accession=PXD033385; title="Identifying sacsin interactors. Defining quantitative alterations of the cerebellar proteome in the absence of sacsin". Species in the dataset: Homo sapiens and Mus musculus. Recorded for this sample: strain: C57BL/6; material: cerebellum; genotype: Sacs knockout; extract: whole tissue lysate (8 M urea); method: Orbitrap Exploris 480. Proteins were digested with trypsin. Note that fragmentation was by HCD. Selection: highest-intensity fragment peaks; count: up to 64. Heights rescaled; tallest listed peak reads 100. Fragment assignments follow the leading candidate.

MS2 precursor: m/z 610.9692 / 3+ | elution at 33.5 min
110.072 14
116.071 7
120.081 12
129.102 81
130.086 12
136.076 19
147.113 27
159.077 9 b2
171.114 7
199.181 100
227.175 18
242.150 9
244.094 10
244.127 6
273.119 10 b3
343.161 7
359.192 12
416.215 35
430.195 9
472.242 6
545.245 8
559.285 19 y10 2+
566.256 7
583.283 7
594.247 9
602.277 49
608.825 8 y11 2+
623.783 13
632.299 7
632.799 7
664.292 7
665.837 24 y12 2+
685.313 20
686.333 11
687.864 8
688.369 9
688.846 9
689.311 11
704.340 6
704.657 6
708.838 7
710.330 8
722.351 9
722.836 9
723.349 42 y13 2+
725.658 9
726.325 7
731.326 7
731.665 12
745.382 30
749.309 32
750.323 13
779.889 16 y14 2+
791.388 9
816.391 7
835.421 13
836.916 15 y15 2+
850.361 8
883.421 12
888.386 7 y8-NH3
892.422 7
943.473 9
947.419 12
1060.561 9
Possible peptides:
1. ASNIDNVVLDEDRSGAR (prob. 90%)
Calculated monoisotopic mass: 1829.8868 Da; Precursor error: -0.5 ppm; Bonds covered: 6 of 16; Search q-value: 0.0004; Precursor neutral mass: 1829.886 Da; Stretches of unproven order: A1-S2, V8-R17